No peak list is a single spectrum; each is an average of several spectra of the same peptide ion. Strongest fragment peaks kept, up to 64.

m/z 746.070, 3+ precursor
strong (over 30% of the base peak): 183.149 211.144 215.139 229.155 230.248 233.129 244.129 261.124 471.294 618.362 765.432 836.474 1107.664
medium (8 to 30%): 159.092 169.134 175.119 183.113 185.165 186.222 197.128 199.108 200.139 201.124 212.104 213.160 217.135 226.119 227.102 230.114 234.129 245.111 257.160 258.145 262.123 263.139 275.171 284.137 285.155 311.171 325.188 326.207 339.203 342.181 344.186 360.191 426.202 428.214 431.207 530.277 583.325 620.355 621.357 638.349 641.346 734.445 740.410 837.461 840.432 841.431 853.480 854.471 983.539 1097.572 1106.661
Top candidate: PLPWFVNLTANFAFFPVQK (very high, 99%)
Modifications: none
Chemical formula: C113H158N24O24
Monoisotopic mass: 2235.1881 Da
Intensity explained: 32%
Bonds covered: 10 of 18
Source protein: Periplasmic murein peptide-binding protein MppA (mppA, P77348)
Order not shown by the fragments: P1-L2, P3-F5, N7-A10, P16-V17, Q18-K19
Marked peaks: 471.294: y(4), 183.149: a(2), 211.144: b(2), 836.474: y(7), 765.432: y(6), 618.362: y(5), 431.207: internal PWF, 325.188: internal PVQ, 258.145: y(2)-NH3, 641.346: b(5), 740.410: b(6), 275.171: y(2), 530.277: internal PWFV, 1097.572: y(9), 983.539: y(8), 257.160: y(2)-H2O, 159.092: Imm-W

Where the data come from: In terms of species, the sample is from Escherichia coli. Fragment ions were generated by HCD.